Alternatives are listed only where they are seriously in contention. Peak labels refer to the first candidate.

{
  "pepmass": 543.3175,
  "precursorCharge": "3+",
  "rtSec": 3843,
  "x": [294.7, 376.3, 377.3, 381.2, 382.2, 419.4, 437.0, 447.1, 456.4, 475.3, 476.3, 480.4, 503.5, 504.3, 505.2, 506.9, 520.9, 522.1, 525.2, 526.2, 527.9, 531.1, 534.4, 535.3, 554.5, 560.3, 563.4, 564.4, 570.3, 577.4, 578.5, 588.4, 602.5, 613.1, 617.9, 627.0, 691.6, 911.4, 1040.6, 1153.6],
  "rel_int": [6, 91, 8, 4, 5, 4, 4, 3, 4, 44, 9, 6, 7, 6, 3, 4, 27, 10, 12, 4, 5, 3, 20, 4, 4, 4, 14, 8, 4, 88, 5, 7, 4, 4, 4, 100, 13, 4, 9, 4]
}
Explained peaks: 376.3 -> y1 +K(tmt), 475.3 -> y2 +V, 588.4 -> y3 +L, 294.7 -> y3²⁺, 691.6 -> y11²⁺, 911.4 -> b9, 456.4 -> b9²⁺, 1040.6 -> b10 +E, 520.9 -> b10²⁺, 1153.6 -> b11 +L, 627.0 -> b12²⁺ +V, 570.3 -> y3-H2O, 617.9 -> b12-H2O²⁺, 377.3 -> y1+i
Peptide call: FVAASHQVAELVK(tmt)
Match probability: 0.99
Modified residues: a TMT 6/10/11-plex tag on K13 | Chemical formula: C72[13C]4H123N18[15N]O20 | Precursor error: +0.6 ppm | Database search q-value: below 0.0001 | Protein match: Putative ATP-dependent RNA helicase DHX57 (DHX57, Q6P158) | Residues: 1333-1345 | Taxon: Homo sapiens | Neutral mass: 1626.931 Da | Stretches of unproven order: F1-V2, A3-A9

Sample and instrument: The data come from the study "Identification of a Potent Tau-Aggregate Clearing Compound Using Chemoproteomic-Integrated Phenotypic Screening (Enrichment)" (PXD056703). This one is from Homo sapiens. Digestion enzyme: trypsin. MS2 spectra: CID, acquired on Orbitrap Fusion Lumos. The fragment scans are low resolution (about ±0.5 m/z).